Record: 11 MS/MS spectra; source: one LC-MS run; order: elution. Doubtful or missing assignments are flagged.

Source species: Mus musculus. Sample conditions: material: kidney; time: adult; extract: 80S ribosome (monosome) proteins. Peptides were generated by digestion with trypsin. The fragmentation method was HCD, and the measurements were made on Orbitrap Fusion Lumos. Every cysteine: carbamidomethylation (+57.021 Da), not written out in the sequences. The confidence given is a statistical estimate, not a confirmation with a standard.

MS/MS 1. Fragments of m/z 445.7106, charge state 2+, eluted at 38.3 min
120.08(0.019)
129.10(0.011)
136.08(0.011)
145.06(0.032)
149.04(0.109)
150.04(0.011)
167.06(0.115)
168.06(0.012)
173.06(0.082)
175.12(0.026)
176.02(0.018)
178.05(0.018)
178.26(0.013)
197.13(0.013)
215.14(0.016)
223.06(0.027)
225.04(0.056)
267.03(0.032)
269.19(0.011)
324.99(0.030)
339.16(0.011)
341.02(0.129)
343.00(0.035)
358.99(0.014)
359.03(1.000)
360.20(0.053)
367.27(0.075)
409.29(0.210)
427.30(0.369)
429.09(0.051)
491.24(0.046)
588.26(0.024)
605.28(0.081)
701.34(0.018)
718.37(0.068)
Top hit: [+43.0058]-ELNMGQR - 90%
Modifications: carbamylation on the N-terminus
Chemical formula: C34H59N13O13S
Precursor error: -1.1 ppm
Explained intensity: 14%
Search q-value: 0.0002
Organism: Mus musculus
Peak assignments:
y1 175.12
y3 360.20
y4 491.24
y5 605.28
y6 718.37
b1 173.06
y6-17 701.34
a1 145.06

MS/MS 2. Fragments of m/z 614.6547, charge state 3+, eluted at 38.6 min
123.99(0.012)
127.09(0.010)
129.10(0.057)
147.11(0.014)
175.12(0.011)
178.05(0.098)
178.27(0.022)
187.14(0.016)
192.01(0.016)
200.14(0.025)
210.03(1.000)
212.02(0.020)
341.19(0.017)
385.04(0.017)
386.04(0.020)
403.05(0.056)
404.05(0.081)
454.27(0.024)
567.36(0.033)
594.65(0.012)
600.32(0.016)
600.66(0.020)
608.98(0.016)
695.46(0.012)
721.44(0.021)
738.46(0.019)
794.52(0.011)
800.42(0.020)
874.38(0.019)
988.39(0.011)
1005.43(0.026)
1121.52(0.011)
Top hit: AKTNADTDGMVK[+43.0058]ILGHK - 25% or [+43.0058]-AKTNADTDGMVKILGHK - 10%
Peak assignments, taking the likeliest candidate:
y1 147.11
y3 341.19
y4 454.27
y5 567.36
y6 738.46
b2 200.14
b9 874.38
b10 1005.43
y1-18 129.10
y6-17 721.44
p-17(3+) 608.98

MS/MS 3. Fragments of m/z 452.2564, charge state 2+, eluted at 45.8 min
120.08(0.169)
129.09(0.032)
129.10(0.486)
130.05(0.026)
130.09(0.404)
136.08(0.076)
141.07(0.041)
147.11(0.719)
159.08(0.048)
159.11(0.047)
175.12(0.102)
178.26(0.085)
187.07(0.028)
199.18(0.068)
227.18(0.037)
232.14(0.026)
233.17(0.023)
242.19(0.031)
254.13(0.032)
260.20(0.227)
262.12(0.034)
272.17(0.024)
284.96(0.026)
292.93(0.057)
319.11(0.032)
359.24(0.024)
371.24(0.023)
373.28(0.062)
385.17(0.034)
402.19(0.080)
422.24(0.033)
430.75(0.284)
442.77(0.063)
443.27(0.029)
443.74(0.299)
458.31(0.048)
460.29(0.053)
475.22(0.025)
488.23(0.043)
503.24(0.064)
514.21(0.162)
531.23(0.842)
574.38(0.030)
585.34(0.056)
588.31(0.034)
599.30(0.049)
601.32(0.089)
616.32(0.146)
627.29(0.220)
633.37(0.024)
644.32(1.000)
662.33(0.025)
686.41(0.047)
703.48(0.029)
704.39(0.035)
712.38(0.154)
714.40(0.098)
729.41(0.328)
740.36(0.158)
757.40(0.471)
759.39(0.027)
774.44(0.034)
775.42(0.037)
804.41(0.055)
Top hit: [+43.0058]-RAMELLK - 90%
Modifications: carbamylation on the N-terminus
Chemical formula: C38H70N12O11S
Precursor error: -2.8 ppm
Explained intensity: 70%
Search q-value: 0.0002
Peak assignments:
y1 147.11
y2 260.20
y3 373.28
y5 633.37
b3 402.19
b4 531.23
b5 644.32
b6 757.40
y1-18 129.10
y1-17 130.09
y2-18 242.19
b2-17 254.13
b4-17 514.21
b5-17 627.29
a4 503.24
a5 616.32
a6 729.41
p-17(2+) 443.74
int LL-28 199.18
int LL 227.18

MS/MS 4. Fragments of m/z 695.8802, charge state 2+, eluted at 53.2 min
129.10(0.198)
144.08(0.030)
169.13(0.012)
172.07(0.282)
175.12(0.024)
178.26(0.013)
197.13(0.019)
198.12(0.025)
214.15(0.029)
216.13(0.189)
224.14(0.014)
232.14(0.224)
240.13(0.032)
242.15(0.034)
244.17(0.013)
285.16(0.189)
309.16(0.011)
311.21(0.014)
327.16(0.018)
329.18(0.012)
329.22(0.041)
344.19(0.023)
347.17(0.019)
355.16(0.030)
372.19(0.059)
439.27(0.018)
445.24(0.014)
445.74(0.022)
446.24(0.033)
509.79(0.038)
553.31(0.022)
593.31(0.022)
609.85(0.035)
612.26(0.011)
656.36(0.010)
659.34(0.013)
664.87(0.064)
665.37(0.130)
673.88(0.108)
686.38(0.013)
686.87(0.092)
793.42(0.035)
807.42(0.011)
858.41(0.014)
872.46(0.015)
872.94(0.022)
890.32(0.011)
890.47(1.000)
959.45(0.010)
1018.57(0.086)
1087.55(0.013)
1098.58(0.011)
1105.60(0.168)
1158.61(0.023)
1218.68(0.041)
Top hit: KQSFAPSTPLTGR selected as M+1 - 55%
Peak assignments:
y1 175.12
y2 232.14
b3 344.19
b11 1158.61
b2-17 240.13
b3-17 327.16
p-18(2+) 686.38
p-17(2+) 686.87

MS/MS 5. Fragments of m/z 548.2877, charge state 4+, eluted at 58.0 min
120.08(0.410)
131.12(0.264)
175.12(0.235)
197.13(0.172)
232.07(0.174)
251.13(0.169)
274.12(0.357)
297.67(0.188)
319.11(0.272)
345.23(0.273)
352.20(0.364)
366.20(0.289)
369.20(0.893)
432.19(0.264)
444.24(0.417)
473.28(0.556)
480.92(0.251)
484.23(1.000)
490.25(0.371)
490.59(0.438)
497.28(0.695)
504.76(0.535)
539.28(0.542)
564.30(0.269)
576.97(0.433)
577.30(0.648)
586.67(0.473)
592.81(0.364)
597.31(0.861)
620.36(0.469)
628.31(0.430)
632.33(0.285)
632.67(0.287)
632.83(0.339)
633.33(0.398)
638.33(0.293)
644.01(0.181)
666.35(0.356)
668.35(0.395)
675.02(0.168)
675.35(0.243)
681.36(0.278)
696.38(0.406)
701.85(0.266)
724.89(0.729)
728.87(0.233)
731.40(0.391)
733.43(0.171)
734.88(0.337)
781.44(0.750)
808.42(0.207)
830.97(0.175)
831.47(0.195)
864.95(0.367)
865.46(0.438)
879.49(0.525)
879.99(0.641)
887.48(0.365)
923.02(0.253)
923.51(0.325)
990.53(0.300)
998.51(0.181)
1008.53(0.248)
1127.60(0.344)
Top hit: LCASPVLLAHHEQLFQVAR selected as M+1 - 90%
Modifications: only the fixed ones
Chemical formula: C98H157N29O26S
Explained intensity: 41%
Organism: Mus musculus
Peak assignments:
y1 175.12
y3 345.23
y4 473.28
y5 620.36
y6 733.43
y8 990.53
y9 1127.60
y9(2+) 564.30
y10(2+) 632.83
y11(2+) 668.35
y12(2+) 724.89
y13(2+) 781.44
y14(2+) 830.97
y15(2+) 879.49
y15(3+) 586.67
y16(2+) 923.02
b2 274.12
b4 432.19
b6 628.31
b13(2+) 728.87
int CAS 319.11
imm(F) 120.08
y10(2+) iso1 633.33
y14(2+) iso1 831.47
y15(2+) iso1 879.99
y16(2+) iso1 923.51

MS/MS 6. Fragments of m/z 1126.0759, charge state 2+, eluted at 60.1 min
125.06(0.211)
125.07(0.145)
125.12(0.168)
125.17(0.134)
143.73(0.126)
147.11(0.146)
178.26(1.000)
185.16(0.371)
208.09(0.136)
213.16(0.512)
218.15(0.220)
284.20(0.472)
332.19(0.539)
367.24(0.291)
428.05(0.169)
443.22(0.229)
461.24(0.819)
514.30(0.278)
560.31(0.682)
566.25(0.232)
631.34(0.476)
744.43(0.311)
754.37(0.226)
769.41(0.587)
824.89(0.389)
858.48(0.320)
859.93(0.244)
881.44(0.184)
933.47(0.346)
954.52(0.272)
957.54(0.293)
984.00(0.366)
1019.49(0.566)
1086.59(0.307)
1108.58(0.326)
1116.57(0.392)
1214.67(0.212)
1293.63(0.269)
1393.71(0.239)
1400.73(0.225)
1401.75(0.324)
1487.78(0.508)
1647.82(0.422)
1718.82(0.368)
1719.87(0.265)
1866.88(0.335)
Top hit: VIATFACSGEKEVNLAVENAK selected as M+1 - 99%
Modifications: only the fixed ones
Chemical formula: C97H160N26O33S
Explained intensity: 65%
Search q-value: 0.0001
Organism: Mus musculus
Peak assignments:
y1 147.11
y2 218.15
y3 332.19
y4 461.24
y5 560.31
y6 631.34
y7 744.43
y8 858.48
y9 957.54
y10 1086.59
y11 1214.67
y13 1400.73
y14 1487.78
y15 1647.82
y16 1718.82
y16(2+) 859.93
y17(2+) 933.47
y18(2+) 984.00
y19(2+) 1019.49
b2 213.16
b3 284.20
b12 1293.63
y4-18 443.22
b4-18 367.24
b5-18 514.30
a2 185.16
p-18(2+) 1116.57

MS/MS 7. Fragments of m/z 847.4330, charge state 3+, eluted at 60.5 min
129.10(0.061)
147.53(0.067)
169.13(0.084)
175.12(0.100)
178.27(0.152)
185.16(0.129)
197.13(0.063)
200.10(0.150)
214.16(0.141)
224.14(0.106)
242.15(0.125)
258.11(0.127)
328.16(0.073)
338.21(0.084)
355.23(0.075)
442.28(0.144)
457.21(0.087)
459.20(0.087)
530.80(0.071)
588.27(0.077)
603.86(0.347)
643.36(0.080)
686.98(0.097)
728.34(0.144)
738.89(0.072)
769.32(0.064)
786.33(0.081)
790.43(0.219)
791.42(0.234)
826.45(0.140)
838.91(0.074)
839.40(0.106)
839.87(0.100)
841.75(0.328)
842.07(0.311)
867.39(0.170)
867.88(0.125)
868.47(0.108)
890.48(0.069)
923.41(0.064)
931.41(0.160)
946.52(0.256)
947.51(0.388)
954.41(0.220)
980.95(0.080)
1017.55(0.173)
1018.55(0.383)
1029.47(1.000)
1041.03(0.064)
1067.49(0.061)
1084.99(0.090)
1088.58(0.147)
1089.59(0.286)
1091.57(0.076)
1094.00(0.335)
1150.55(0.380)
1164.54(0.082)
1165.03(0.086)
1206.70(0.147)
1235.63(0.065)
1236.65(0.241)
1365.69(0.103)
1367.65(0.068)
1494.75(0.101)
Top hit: QTGASFQKAQQEFAAGVFSNPAVR selected as M+1 - 85%
Modifications: none
Chemical formula: C112H171N33O35
Explained intensity: 23%
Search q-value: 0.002
Peak assignments:
y1 175.12
y4 442.28
y6 643.36
y7 790.43
y9 946.52
y10 1017.55
y11 1088.58
y20(2+) 1091.57
y9 iso1 947.51
y10 iso1 1018.55
y11 iso1 1089.59

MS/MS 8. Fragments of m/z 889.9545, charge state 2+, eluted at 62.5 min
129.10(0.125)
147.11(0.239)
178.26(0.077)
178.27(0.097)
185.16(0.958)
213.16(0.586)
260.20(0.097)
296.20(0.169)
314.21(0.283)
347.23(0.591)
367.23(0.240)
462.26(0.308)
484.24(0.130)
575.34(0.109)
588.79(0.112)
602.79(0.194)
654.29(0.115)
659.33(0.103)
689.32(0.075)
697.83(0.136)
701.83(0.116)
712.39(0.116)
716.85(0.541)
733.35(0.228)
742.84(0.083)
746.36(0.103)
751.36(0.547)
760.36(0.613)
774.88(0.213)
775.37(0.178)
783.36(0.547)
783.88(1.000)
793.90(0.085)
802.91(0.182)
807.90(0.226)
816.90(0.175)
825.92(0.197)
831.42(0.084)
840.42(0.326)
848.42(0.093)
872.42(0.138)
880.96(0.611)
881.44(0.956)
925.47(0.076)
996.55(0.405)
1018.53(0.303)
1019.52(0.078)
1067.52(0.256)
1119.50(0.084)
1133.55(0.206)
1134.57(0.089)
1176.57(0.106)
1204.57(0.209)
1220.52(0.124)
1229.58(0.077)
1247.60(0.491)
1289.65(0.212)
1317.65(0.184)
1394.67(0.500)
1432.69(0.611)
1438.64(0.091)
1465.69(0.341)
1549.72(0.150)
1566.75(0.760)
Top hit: VITAFNDGLNHLDSLK + a sodium ion in place of a proton (+21.982 Da) (site open) - 90%
Peak assignments:
y1 147.11
y2 260.20
y3 347.23
y4 462.26
y5 575.34
y9 996.55
y10 1133.55
y11 1247.60
y12 1394.67
y12(2+) 697.83
y13 1465.69
y13(2+) 733.35
y14 1566.75
y14(2+) 783.88
y15(2+) 840.42
b2 213.16
b3 314.21
b7 783.36
b10 1067.52
b11 1204.57
b11(2+) 602.79
b12 1317.65
b12(2+) 659.33
b13 1432.69
b13(2+) 716.85
b14(2+) 760.36
b15(2+) 816.90
y1-18 129.10
y11-18 1229.58
y12-17(2+) 689.32
y14-17 1549.72
y14-18(2+) 774.88
y14-17(2+) 775.37
y15-18(2+) 831.42
b3-18 296.20
b4-18 367.23
b14-18(2+) 751.36
b15-18(2+) 807.90
a2 185.16
p-18(2+) 880.96
p-17(2+) 881.44

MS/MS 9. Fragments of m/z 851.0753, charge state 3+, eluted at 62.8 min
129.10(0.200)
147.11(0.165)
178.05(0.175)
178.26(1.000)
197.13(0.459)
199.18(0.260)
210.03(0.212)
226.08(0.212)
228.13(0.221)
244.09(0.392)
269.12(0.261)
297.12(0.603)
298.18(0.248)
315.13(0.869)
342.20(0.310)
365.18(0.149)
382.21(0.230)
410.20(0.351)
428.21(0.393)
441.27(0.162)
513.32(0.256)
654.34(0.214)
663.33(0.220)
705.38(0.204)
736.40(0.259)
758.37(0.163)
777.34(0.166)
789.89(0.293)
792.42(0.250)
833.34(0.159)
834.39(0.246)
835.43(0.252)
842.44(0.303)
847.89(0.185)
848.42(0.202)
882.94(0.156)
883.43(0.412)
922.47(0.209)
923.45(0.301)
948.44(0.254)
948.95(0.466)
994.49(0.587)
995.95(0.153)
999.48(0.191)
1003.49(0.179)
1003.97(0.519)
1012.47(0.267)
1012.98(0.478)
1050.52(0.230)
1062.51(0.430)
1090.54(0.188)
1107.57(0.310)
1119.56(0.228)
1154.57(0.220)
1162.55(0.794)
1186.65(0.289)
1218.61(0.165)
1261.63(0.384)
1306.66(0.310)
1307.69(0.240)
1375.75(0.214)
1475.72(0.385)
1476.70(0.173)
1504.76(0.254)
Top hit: ENALVQMADGSQ[+0.9840]AQLAMSHLNGHK - 55% or ENALVQ[+0.9840]MADGSQAQLAMSHLNGHK - 25%
Peak assignments, taking the likeliest candidate:
y1 147.11
y6 705.38
y7 792.42
y8 923.45
y9 994.49
y10 1107.57
y12 1306.66
y16(2+) 847.89
y17(2+) 883.43
y18(2+) 948.95
y19(2+) 1012.98
y20(2+) 1062.51
y22(2+) 1154.57
b2 244.09
b3 315.13
b4 428.21
y1-18 129.10
y10-17 1090.54
y11-17 1218.61
y19-18(2+) 1003.97
b2-18 226.08
b3-18 297.12
b4-18 410.20
int VQ 228.13

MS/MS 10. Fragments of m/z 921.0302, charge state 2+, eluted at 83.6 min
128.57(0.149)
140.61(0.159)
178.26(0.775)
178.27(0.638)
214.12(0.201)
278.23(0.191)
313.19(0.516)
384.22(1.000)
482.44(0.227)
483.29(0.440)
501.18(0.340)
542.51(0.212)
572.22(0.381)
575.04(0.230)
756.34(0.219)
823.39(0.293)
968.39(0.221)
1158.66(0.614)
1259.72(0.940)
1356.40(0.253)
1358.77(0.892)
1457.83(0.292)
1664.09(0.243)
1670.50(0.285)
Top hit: [+43.0058]-GLVAVVTGGASGLGLATAKR - 35%
Peak assignments:
y13 1158.66
y14 1259.72
y15 1358.77
y16 1457.83
b2 214.12
b3 313.19
b4 384.22
b5 483.29

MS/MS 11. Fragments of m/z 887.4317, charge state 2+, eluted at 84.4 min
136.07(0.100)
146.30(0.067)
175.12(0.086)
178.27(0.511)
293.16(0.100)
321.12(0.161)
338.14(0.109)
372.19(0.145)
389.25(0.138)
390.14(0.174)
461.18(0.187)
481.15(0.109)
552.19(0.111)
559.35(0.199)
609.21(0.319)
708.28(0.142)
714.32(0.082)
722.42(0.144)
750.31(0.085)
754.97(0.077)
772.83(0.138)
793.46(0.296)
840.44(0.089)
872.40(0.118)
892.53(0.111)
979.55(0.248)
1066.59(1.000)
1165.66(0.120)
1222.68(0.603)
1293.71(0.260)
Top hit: [+43.0058]-GYGCAGVSSVAYGLLTR - 90%
Modifications: carbamylation on the N-terminus
Chemical formula: C76H120N22O25S
Precursor error: -1.5 ppm
Explained intensity: 69%
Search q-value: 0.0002
Organism: Mus musculus
Peak assignments:
y1 175.12
y3 389.25
y5 559.35
y6 722.42
y7 793.46
y8 892.53
y9 979.55
y10 1066.59
y11 1165.66
y12 1222.68
y13 1293.71
b3 321.12
b4 481.15
b5 552.19
b6 609.21
b7 708.28
imm(Y) 136.07